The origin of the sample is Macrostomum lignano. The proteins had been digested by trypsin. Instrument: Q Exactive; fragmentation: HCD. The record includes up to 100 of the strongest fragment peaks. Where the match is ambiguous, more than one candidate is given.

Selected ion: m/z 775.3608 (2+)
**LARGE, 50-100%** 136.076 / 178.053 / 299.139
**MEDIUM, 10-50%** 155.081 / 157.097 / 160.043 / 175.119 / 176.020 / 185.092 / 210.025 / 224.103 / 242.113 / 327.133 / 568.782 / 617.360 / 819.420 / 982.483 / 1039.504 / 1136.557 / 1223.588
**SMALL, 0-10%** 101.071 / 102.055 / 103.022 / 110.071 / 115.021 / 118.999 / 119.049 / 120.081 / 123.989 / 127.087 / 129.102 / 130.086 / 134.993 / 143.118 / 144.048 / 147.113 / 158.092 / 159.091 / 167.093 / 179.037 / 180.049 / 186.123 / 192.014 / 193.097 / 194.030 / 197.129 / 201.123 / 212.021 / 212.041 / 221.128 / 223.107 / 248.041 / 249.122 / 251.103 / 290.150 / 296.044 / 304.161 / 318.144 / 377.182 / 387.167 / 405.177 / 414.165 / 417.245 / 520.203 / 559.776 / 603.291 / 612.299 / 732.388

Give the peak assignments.
175.119 is y1 +R; 304.161 is y2 +E; 417.245 is y3 +L; 617.360 is y5 +SL; 732.388 is y6 +D; 819.420 is y7 +S; 982.483 is y8 +Y; 1039.504 is y9 +G; 1136.557 is y10 +P; 568.782 is y10 2+; 1223.588 is y11 +S; 612.299 is y11 2+; 327.133 is b2 +YY; 414.165 is b3 +S; 158.092 is y1-NH3; 559.776 is y10-H2O 2+; 603.291 is y11-H2O 2+; 299.139 is a2; 127.087 is int PG-CO; 155.081 is int PG; 157.097 is int SP-CO; 185.092 is int SP; 201.123 is int SL; 223.107 is int YS-CO; 224.103 is int SPG-H2O; 242.113 is int SPG; 251.103 is int YS; 318.144 is int PGY; 405.177 is int YSPG; 520.203 is int PGYSD; 102.055 is imm E; 136.076 is imm Y

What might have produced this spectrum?
YYSPGYSDSLLER
Certainty: high

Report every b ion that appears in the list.
b2 and b3.

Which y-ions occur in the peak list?
y1, y2, y3, y5, y6, y7, y8, y9, y10 and y11.

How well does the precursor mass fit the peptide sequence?
The theoretical value, m/z 775.3621, yields a relative error of -1.7 ppm.